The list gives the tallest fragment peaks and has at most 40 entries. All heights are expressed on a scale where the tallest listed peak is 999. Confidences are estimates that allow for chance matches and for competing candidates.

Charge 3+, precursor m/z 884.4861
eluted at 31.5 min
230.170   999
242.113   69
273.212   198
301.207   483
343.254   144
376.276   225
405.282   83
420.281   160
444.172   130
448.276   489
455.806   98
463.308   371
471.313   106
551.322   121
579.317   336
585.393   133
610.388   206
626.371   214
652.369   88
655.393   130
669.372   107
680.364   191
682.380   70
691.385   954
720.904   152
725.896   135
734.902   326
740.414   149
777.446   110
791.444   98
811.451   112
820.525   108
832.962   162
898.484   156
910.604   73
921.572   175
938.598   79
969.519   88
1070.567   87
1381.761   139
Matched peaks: cleaved tag (230.170); b11^2 (691.385); y2 (463.308); b12^2 (734.902); y1 (376.276); y3 (626.371); b3-NH3 (610.388); b6-NH3 (921.572); b14-H2O^2 (832.962); y6 (898.484); y4 (740.414); b1 (343.254); b11 (1381.761); b12-H2O^2 (725.896); int. PGSSD (444.172); y5 (811.451); b5-NH3 (820.525); b2 (471.313); b13^2 (791.444); y7 (969.519); y8 (1070.567); b6 (938.598); a6 (910.604); b11-H2O^2 (682.380); int. PGS (242.113)
Peptide call: (tmt)-LQRPLTPGSSDSLTASANYSK(tmt)
Assignment confidence: 0.99
Close rivals: -
Monoisotopic mass: 2650.4332 Da
Bond coverage: 13 of 20
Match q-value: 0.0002
Protein: Triple functional domain protein (Trio, F1M0Z1)
Protein positions: 512-532

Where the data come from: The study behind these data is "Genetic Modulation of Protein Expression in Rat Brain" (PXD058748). The biological source of the sample is Rattus norvegicus. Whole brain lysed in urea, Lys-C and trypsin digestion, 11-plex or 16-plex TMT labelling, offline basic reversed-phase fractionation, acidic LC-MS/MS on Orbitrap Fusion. Sample conditions: material: whole brain. enzyme=trypsin. Fragmentation: HCD; instrument: Orbitrap Fusion.